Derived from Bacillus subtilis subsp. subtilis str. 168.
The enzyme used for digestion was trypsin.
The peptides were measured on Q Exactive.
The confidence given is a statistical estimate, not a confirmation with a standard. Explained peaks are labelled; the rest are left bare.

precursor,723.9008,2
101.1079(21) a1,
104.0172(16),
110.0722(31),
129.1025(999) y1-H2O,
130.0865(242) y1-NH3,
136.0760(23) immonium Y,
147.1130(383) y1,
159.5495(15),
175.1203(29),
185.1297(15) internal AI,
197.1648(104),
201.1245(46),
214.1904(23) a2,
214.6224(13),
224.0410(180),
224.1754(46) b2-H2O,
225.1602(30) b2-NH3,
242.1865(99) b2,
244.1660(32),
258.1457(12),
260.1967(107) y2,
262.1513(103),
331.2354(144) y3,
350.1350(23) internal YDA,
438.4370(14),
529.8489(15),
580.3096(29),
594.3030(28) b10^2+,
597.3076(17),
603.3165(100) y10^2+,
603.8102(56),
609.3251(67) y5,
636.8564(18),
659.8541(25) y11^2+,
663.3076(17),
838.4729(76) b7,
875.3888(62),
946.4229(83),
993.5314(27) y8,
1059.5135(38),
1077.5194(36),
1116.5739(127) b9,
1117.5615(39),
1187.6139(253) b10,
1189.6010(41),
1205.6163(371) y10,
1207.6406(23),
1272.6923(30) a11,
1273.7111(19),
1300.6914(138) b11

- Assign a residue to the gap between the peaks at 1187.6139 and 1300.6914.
  Observed difference: 113.0775. Matching residue: leucine or isoleucine (L/I). Residue mass: 113.0841.

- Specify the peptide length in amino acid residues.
  12 residues in total.

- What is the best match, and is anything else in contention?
    KIPDRIDYDAIK 0.99

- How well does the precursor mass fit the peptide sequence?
  The calculated m/z equals 723.9012; accordingly, the error equals -0.5 ppm.

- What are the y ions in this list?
  y1, y2, y3, y5, y8, y10 and y11.